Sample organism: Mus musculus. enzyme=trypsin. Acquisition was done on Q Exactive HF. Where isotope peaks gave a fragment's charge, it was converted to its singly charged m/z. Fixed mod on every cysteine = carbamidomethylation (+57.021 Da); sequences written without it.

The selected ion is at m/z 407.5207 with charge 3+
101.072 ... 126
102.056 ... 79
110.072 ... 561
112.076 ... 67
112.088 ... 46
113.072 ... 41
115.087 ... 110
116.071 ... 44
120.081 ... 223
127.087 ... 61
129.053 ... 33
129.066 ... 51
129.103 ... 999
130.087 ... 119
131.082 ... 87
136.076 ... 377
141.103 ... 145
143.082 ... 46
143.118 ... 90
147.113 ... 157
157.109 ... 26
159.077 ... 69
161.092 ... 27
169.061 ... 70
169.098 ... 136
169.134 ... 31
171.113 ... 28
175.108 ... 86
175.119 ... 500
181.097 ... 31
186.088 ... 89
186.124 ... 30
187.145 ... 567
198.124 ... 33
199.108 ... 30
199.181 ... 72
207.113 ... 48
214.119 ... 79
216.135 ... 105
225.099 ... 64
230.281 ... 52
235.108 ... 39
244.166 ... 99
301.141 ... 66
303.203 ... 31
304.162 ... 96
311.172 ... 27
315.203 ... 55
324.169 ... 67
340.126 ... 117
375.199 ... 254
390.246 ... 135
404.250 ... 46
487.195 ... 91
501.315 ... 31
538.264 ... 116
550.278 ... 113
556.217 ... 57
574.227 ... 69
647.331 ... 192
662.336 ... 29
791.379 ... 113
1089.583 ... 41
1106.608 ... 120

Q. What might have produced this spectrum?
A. HSDFSPCSKR
Reliability: 99%

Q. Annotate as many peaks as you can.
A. [(175.119, "y1"), (390.246, "y3"), (550.278, "y4"), (647.331, "y5"), (324.169, "y5^2"), (225.099, "b2"), (340.126, "b3"), (487.195, "b4"), (574.227, "b5"), (157.109, "y1-H2O"), (556.217, "b5-H2O"), (110.072, "imm H"), (112.088, "imm R-NH3"), (120.081, "imm F")]

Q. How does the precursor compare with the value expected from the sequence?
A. Calc. m/z 407.5207, error -0.1 ppm.

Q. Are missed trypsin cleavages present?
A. 1 (after K9).

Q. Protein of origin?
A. Multiple myeloma tumor-associated protein 2 homolog (Mmtag2, Q99LX5), residues 228 to 237.

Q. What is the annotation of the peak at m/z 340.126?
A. The annotation at m/z 340.126 is b3, which stands for the first 3 residues (HSD), charge 1+.